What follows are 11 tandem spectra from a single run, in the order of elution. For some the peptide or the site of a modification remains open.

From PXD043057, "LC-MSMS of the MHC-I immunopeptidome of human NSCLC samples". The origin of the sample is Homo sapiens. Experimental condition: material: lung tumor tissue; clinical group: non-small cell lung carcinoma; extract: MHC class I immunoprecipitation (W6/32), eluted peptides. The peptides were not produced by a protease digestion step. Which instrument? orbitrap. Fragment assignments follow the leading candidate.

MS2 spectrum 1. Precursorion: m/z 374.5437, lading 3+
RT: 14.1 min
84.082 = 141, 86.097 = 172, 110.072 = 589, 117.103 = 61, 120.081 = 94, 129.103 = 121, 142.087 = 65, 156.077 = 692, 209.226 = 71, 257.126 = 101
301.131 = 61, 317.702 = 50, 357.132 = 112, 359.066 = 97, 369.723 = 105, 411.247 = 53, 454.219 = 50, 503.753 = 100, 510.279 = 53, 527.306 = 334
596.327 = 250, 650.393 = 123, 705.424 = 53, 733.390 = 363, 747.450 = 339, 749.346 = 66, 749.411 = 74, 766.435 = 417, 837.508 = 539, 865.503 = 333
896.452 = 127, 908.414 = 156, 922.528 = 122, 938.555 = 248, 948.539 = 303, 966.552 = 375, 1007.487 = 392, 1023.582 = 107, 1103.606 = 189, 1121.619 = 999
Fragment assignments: 110.072 (immonium H) | 156.077 (y1) | 257.126 (y2) | 510.279 (b4-NH3) | 527.306 (b4) | 749.411 (b7-NH3) | 766.435 (b7) | 837.508 (a8) | 865.503 (b8) | 938.555 (a9) | 948.539 (b9-H2O) | 966.552 (b9) | 1121.619 (p)
Best hit: RVRDAPAVTH (more likely than not, 80%); other (less likely, 20%)

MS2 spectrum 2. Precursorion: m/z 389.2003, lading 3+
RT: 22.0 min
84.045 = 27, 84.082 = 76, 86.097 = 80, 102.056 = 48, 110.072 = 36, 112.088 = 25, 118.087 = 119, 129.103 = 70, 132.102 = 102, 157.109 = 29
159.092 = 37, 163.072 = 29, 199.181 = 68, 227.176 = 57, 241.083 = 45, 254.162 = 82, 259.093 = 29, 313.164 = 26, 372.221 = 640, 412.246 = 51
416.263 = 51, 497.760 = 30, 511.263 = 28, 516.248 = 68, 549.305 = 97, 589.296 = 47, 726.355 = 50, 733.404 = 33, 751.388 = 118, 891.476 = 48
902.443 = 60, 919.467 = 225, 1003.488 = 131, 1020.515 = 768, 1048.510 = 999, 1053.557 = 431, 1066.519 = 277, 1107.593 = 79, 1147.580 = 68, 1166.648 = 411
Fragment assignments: 84.045 (immonium E-H2O) | 102.056 (immonium E) | 110.072 (immonium H) | 112.088 (immonium R-NH3) | 118.087 (y1) | 159.092 (immonium W) | 254.162 (b2) | 412.246 (a3) | 516.248 (b8-NH3++) | 589.296 (y5) | 726.355 (y6) | 733.404 (b5) | 891.476 (a7) | 902.443 (b7-NH3) | 919.467 (b7) | 1020.515 (a8) | 1048.510 (b8)
Best hit: RPWHREGEV (almost certain, 99%)
Mods: none
Matched intensity: 48%
Cleavages seen: 6 of 8

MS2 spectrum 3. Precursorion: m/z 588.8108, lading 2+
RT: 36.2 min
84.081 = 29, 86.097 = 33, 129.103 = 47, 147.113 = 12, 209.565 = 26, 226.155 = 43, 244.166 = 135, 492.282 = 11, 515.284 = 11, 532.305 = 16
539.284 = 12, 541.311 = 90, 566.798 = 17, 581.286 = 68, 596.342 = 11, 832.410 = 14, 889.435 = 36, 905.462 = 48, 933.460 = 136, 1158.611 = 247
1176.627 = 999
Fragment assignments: none
Best hit: no confident match

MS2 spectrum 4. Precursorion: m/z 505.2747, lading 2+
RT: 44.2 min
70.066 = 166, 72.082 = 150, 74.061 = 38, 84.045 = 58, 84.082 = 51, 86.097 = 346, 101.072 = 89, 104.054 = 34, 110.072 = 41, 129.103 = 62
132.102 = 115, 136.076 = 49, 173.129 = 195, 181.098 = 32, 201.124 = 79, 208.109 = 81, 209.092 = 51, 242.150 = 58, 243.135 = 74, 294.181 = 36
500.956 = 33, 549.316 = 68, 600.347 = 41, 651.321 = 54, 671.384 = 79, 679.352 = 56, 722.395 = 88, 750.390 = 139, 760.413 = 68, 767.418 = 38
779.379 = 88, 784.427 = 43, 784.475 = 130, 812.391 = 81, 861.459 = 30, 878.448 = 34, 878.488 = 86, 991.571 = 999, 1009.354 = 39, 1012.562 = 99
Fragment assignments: none
Best hit: no confident match

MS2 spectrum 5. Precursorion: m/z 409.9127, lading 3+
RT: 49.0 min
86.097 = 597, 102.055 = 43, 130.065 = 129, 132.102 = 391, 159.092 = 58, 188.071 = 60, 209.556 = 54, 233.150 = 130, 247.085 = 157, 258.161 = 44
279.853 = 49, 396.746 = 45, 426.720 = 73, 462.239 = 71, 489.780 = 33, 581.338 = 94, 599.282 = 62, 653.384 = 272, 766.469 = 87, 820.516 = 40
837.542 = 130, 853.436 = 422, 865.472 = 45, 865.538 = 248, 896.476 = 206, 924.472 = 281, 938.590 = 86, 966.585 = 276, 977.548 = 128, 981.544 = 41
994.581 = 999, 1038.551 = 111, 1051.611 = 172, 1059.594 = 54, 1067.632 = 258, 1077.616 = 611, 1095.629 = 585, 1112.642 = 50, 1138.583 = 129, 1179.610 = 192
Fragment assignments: 86.097 (immonium L/I) | 132.102 (y1) | 581.338 (b5) | 865.538 (b7)
Best hit: RPNGRKRKCL (about even, 50%); other (about even, 50%)
Likely also present: RPRKDLVETL (3+), giving 233.150 (y2) | 653.384 (b5) | 766.469 (b6) | 994.581 (b8) | 1095.629 (b9)

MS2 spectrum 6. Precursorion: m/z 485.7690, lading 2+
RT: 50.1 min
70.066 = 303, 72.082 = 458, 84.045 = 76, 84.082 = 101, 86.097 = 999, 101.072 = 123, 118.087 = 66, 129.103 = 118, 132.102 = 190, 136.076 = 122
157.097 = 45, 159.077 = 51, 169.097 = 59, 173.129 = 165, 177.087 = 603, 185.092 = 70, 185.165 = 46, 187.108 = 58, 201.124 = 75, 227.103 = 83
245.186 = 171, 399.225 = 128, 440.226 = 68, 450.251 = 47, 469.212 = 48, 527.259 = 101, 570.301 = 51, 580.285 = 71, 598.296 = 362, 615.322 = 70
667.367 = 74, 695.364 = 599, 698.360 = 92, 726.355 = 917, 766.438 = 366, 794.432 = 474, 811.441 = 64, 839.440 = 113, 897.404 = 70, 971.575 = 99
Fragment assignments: 70.066 (immonium P) | 84.045 (immonium Q-NH3) | 86.097 (immonium L/I) | 101.072 (immonium Q) | 132.102 (y1) | 159.077 (int SA) | 169.097 (int PA) | 245.186 (y2) | 440.226 (b4) | 527.259 (b5) | 570.301 (a6) | 580.285 (b6-H2O) | 598.296 (b6) | 698.360 (a7) | 726.355 (b7) | 811.441 (a8) | 839.440 (b8)
Best hit: RPADSAQLL (highly likely, 90%)
Mods: none
Matched intensity: 49%
Cleavages seen: 5 of 8

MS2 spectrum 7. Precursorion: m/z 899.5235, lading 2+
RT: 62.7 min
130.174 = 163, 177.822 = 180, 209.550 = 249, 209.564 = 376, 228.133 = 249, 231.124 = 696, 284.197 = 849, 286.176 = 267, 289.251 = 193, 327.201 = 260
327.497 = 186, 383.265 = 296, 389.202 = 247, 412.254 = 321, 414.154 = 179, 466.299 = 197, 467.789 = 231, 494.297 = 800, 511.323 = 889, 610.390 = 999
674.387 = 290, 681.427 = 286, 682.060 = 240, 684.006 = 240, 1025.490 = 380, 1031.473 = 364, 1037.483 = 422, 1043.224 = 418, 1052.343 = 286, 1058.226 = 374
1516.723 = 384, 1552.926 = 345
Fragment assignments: none
Best hit: none found

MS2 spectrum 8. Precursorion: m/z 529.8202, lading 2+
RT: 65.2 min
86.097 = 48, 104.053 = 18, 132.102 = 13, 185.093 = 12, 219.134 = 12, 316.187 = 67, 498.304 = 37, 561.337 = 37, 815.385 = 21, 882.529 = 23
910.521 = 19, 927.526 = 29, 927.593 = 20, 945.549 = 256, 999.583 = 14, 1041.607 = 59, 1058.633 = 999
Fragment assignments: none
Best hit: not identified

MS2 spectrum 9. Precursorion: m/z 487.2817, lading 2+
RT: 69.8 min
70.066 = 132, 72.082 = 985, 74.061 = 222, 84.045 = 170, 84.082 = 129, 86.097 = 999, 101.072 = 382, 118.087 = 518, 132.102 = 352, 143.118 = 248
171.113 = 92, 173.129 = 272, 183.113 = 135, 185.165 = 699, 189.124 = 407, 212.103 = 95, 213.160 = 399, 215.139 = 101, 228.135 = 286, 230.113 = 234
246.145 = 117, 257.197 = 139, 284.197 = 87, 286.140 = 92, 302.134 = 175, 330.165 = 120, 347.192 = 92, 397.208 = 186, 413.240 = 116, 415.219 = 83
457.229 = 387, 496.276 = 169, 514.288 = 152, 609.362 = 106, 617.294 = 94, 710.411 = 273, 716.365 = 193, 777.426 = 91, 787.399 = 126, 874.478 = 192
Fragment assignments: 72.082 (immonium V) | 74.061 (immonium T) | 84.045 (immonium E-H2O) | 86.097 (immonium L/I) | 101.072 (immonium Q) | 118.087 (y1) | 185.165 (a2) | 212.103 (int TQ-H2O) | 213.160 (b2) | 215.139 (int TL) | 228.135 (y2-H2O) | 230.113 (int TQ) | 246.145 (y2) | 284.197 (b3) | 302.134 (int AET) | 330.165 (y3-NH3) | 347.192 (y3) | 413.240 (b4) | 415.219 (int LAET) | 496.276 (b5-H2O) | 514.288 (b5) | 609.362 (b6-H2O) | 710.411 (b7-H2O)
Best hit: VLAETLTQV (highly likely, 95%)
Mods: none
Matched intensity: 67%
Cleavages seen: 7 of 8

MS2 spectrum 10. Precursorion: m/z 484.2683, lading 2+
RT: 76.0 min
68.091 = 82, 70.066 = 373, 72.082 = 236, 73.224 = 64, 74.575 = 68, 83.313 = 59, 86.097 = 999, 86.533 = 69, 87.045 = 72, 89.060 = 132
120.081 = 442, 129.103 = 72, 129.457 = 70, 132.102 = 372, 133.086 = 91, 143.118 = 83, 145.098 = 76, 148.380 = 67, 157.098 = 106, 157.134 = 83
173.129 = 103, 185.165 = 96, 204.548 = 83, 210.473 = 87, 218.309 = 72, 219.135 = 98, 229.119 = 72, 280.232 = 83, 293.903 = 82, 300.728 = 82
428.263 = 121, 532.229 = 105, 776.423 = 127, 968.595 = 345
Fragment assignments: none
Best hit: none found

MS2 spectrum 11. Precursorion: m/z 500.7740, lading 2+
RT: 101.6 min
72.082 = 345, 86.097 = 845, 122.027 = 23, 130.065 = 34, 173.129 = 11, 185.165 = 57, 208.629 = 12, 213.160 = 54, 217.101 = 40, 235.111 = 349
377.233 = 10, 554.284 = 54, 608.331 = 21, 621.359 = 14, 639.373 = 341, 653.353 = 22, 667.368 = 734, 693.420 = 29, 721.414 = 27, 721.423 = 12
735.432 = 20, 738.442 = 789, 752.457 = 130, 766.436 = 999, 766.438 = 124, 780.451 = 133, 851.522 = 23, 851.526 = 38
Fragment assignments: 72.082 (immonium V) | 86.097 (immonium L/I) | 122.027 (y1) | 185.165 (int LV-CO) | 213.160 (int LV) | 217.101 (y2-H2O) | 235.111 (y2) | 554.284 (b5) | 639.373 (a6) | 667.368 (b6) | 738.442 (a7) | 766.436 (b7)
Best hit: GPRGWLVLC (highly likely, 90%)
Mods: none
Matched intensity: 88%
Cleavages seen: 4 of 8